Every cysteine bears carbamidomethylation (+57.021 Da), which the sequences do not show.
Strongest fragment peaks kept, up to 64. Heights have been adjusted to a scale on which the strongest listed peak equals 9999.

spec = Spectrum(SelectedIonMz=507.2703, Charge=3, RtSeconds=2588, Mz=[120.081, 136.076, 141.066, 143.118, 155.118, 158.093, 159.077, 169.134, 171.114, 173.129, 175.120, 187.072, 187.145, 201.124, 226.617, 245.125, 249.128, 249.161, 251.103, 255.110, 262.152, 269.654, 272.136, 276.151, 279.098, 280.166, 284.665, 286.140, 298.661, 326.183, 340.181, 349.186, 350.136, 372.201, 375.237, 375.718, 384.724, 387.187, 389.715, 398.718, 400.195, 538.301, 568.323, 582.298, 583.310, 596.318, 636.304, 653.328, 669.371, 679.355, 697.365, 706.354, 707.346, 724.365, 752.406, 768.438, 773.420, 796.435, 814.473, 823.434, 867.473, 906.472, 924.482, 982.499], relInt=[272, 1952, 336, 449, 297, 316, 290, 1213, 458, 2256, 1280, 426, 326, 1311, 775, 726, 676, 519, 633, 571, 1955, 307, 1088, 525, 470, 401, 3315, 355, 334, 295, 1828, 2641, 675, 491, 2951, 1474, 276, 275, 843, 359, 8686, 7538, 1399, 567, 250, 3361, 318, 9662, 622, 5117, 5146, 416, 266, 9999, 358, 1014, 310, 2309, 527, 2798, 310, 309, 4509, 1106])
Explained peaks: 175.120 y1 +R, 262.152 y2 +S, 375.237 y3 +I, 538.301 y4 +Y, 269.654 y4 2+, 653.328 y5 +D, 724.365 y6 +A, 823.434 y7 +V, 924.482 y8 +T, 272.136 b2 +DR, 400.195 b3 +Q, 249.128 b4 2+ +P, 596.318 b5 +V, 298.661 b5 2+, 697.365 b6 +T, 349.186 b6 2+, 796.435 b7 +V, 398.718 b7 2+, 867.473 b8 +A, 982.499 b9 +D, 158.093 y1-NH3, 245.125 y2-NH3, 636.304 y5-NH3, 706.354 y6-H2O, 906.472 y8-H2O, 255.110 b2-NH3, 679.355 b6-H2O, 340.181 b6-H2O 2+, 389.715 b7-H2O 2+, 372.201 a3, 568.323 a5, 669.371 a6, 768.438 a7, 143.118 internal VA-CO, 159.077 internal AD-CO, 171.114 internal VA, 173.129 internal VT-CO, 187.072 internal AD, 201.124 internal VT, 251.103 internal DY-CO, 279.098 internal DY, 286.140 internal VAD, 350.136 internal ADY, 387.187 internal TVAD, 583.310 internal PVTVAD, 136.076 imm. Y
Top candidate: DRQPVTVADYISR
Estimated confidence: near certain, 99%
Modified residues: none
Chemical formula: C65H106N20O22
Mass error: +6.6 ppm
Intensity explained: 88%
Protein match: RNA-binding protein FXR2 (FXR2, P51116)
Protein's organism: Homo sapiens
Neutral mass: 1518.789 Da

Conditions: Source species: Homo sapiens. Fragmentation mode: HCD.